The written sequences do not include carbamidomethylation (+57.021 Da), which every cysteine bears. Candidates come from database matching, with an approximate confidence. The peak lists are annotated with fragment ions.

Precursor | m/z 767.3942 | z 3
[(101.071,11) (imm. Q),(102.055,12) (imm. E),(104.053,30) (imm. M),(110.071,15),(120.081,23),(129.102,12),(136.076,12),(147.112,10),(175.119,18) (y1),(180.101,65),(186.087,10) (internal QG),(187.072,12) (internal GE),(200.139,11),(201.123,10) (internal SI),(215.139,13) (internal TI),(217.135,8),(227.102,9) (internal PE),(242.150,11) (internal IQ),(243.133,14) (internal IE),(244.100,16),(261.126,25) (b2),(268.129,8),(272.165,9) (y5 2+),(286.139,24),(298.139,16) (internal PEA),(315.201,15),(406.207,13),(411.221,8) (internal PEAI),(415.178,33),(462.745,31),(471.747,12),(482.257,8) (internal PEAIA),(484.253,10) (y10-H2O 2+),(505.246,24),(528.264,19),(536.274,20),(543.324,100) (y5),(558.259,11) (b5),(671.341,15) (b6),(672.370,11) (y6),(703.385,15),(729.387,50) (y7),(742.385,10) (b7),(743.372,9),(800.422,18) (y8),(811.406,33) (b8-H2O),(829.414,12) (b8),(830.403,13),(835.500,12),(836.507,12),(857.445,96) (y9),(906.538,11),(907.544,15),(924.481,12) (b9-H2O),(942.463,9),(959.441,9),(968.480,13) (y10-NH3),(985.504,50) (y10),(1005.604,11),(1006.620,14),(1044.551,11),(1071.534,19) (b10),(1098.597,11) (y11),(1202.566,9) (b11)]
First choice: LM(+15.99)PEAIASIEMIQGAGEPGTIR (near certain, 99%)
PTMs: oxidation on M2 | Calculated monoisotopic mass: 2299.1552 Da | Error: +2.4 ppm | Observed mass: 2299.161 Da

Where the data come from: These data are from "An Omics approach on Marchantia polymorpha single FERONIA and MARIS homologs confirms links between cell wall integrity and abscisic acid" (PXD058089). Organism: Marchantia polymorpha. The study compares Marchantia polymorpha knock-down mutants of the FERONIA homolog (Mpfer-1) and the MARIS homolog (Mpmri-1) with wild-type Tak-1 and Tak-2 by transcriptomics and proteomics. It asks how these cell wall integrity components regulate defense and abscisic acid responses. Recorded for this sample: run type: fraction series; material: thallus with rhizoids; pooled conditions: Tak-1, Tak-2, Mpfer-1, Mpmri-1; extract: strong cation exchange fractionation; fraction: SCX fraction 7. The protease here was trypsin. MS2 spectra: HCD, acquired on Q Exactive Plus.